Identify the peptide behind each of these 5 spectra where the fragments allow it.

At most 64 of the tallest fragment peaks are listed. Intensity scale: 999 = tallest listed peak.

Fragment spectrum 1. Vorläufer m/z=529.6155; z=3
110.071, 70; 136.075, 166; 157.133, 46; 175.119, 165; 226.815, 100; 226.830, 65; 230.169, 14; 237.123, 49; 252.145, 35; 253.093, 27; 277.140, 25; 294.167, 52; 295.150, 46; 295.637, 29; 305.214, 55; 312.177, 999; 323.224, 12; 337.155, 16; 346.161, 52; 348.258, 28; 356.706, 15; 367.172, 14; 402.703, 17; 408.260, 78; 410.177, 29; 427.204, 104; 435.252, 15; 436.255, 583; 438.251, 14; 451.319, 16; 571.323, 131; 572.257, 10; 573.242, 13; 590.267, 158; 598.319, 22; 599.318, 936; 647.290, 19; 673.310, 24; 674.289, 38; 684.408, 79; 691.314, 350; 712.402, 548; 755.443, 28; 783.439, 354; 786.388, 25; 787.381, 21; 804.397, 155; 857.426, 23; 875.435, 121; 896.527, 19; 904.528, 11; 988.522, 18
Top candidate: (tmtpro)-MYLALTYDHR 0.99
Mods: a TMTpro tag on the N-terminus
Observed mass: 1585.825 Da
Peptide ends: one end was not made by the enzyme
Residues whose order the peaks leave open: none
Peaks accounted for: 110.07 = imm(H), 136.08 = imm(Y), 175.12 = y1, 253.09 = DH internal, 294.17 = y2-H2O, 295.15 = y2-NH3, 295.64 = y4^2, 305.21 = intact tag, 312.18 = y2, 337.16 = y5-H2O^2, 346.16 = y5^2, 402.70 = y6^2, 408.26 = a1, 410.18 = y3-NH3, 427.20 = y3, 436.26 = b1, 571.32 = a2, 572.26 = y4-H2O, 573.24 = y4-NH3, 590.27 = y4, 599.32 = b2, 673.31 = y5-H2O, 674.29 = y5-NH3, 684.41 = a3, 691.31 = y5, 712.40 = b3, 755.44 = a4, 783.44 = b4, 786.39 = y6-H2O, 804.40 = y6, 857.43 = y7-H2O, 875.44 = y7, 896.53 = b5, 988.52 = y8

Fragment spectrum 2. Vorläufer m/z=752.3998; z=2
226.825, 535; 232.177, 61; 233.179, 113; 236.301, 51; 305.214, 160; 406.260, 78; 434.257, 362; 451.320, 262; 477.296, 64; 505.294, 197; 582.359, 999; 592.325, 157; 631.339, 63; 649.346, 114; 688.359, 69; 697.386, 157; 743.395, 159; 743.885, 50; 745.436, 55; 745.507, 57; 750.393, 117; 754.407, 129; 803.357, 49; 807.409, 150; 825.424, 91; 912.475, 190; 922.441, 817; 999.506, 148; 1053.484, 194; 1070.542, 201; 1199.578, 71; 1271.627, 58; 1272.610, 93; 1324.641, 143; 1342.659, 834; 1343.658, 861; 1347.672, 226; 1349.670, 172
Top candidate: (tmtpro)-EASGTGN(deam)MK(tmtpro) 0.99
Mods: a TMTpro tag on the N-terminus, deamidation on N7 and a TMTpro tag on K9
Observed mass: 1502.785 Da
Residues whose order the peaks leave open: none
Peaks accounted for: 305.21 = intact tag, 406.26 = a1, 434.26 = b1, 451.32 = y1, 477.30 = a2, 505.29 = b2, 582.36 = y2, 592.33 = b3, 631.34 = b4-H2O, 649.35 = b4, 697.39 = y3, 743.40 = p-H2O^2, 743.89 = p-NH3^2, 750.39 = b5, 754.41 = y4, 807.41 = b6, 912.48 = y6, 922.44 = b7, 999.51 = y7, 1053.48 = b8, 1070.54 = y8

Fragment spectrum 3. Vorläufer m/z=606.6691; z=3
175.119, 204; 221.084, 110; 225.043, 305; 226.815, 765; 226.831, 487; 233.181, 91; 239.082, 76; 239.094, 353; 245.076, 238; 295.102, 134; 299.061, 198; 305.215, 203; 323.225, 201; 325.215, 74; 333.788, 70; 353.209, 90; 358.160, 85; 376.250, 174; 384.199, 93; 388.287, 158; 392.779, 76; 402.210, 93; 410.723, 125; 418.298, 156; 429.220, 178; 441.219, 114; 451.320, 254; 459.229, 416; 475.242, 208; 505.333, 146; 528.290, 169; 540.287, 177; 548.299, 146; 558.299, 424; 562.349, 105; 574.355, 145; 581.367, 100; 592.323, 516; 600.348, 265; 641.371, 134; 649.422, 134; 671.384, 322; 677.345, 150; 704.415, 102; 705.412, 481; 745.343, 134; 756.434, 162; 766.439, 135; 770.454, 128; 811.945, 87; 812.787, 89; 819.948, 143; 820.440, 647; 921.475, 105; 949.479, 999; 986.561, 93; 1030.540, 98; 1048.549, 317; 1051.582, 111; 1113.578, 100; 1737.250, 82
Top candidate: (tmtpro)-ASEIDEVVLVGGST(-h2o)R 0.50; or (tmtpro)-ASEIDEVVLVGGS(-h2o)TR 0.40
Observed mass: 1816.985 Da
Peaks accounted for (first sequence): 175.12 = y1, 245.08 = DE internal, 305.22 = intact tag, 358.16 = EID internal, 376.25 = b1, 384.20 = y4-H2O, 402.21 = y4, 441.22 = y5-H2O, 459.23 = y5, 540.29 = y6-H2O, 548.30 = y11-H2O^2, 558.30 = y6, 592.32 = b3, 671.38 = y7, 705.41 = b4, 770.45 = y8, 820.44 = b5, 949.48 = b6, 1030.54 = b7-H2O, 1048.55 = b7, 1113.58 = y11

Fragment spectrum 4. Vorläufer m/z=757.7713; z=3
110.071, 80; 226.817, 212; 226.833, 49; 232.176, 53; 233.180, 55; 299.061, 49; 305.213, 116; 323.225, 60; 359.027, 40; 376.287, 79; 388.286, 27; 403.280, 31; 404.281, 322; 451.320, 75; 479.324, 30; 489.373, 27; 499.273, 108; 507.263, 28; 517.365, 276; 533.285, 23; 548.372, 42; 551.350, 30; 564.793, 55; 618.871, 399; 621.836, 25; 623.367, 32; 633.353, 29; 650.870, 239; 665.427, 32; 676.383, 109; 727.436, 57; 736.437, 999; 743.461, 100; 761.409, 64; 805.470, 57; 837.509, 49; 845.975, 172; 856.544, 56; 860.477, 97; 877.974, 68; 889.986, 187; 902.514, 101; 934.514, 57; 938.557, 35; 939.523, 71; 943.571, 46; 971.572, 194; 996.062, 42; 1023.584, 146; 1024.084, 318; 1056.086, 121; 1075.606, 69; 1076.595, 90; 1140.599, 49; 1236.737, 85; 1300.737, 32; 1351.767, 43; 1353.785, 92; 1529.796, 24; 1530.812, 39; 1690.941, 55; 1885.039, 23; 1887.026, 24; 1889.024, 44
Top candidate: (tmtpro)-VLPELN(deam)GK(tmtpro)LTGM(ox)AFR 0.60
Observed mass: 2270.292 Da
Peaks accounted for: 305.21 = intact tag, 376.29 = a1, 404.28 = b1, 489.37 = a2, 517.37 = b2, 533.29 = y5-CH4SO, 618.87 = y9-CH4SO^2, 650.87 = y9^2, 736.44 = p-CH4SO^3, 743.46 = b4, 845.98 = y13-CH4SO^2, 856.54 = b5, 877.97 = y13^2, 902.51 = y14-CH4SO^2, 934.51 = y14^2, 943.57 = a6, 971.57 = b6, 1236.74 = y9-CH4SO, 1300.74 = y9, 1351.77 = y10-CH4SO, 1690.94 = y13-CH4SO

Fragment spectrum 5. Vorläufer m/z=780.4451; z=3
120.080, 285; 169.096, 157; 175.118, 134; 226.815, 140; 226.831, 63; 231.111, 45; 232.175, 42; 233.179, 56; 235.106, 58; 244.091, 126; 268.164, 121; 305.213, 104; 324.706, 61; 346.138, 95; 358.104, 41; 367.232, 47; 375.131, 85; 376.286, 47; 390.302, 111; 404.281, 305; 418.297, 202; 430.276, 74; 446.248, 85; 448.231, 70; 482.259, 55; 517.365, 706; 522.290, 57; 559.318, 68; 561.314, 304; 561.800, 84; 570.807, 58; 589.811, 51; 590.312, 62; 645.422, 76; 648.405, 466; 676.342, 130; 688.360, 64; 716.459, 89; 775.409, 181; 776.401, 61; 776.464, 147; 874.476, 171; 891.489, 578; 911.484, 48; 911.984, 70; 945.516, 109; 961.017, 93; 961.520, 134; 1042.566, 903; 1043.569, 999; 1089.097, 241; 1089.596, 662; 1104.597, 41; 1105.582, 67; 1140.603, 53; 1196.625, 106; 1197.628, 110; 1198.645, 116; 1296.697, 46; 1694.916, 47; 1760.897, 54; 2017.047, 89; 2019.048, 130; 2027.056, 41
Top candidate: (tmtpro)-IVQAMEEIK(tmtpro)EELAAR with an M+1 precursor 0.99
Mods: a TMTpro tag on the N-terminus and a TMTpro tag on K9
Observed mass: 2338.313 Da (M+1 peak)
Residues whose order the peaks leave open: M5-E7, I8-K9, L12-A14
Peaks accounted for: 175.12 = y1, 305.21 = intact tag, 390.30 = a1, 418.30 = b1, 430.28 = y4, 517.37 = b2, 559.32 = y5, 645.42 = b3, 688.36 = y6, 716.46 = b4, 911.48 = y13^2, 911.98 = y13^2+i, 961.02 = y14^2, 961.52 = y14^2+i, 1105.58 = b7

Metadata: Proteins were subjected to digestion with trypsin. Tandem mass spectra were obtained on Orbitrap Fusion Lumos.